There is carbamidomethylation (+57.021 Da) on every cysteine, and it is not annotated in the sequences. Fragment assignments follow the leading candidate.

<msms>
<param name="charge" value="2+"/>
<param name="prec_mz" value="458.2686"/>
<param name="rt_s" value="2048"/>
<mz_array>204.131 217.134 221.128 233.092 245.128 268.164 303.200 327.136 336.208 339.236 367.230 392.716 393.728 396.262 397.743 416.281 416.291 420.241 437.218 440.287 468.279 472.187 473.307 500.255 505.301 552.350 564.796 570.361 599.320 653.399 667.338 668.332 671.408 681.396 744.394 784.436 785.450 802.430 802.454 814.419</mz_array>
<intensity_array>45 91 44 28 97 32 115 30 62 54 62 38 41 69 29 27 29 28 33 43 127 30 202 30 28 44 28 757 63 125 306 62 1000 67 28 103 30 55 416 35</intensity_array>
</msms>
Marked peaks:
204.131	y2 +GK
303.200	y3 +V
416.291	y4 +L
473.307	y5 +G
570.361	y6 +P
671.408	y7 +T
336.208	y7²⁺
802.454	y8 +M
245.128	b2 +IM
500.255	b5 +TPG
653.399	y7-H2O
784.436	y8-H2O
392.716	y8-H2O²⁺
217.134	a2
268.164	int(PGL)
Call: IMTPGLVGK (very high, 99%)
Elemental formula: C41H74N10O11S; Matched intensity: 69%; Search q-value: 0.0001; Taxon: Candidatus Lokiarchaeum; Precursor neutral mass: 914.523 Da

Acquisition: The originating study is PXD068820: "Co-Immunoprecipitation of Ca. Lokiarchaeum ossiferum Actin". The sample was obtained from Candidatus Lokiarchaeum ossiferum. Sample details: material: formaldehyde-crosslinked cell lysate; treatment: anti-Lokiactin antibody pull-down; extract: immunoprecipitation, on-bead digest. The protease here was trypsin. Tandem mass spectra were obtained on timsTOF HT.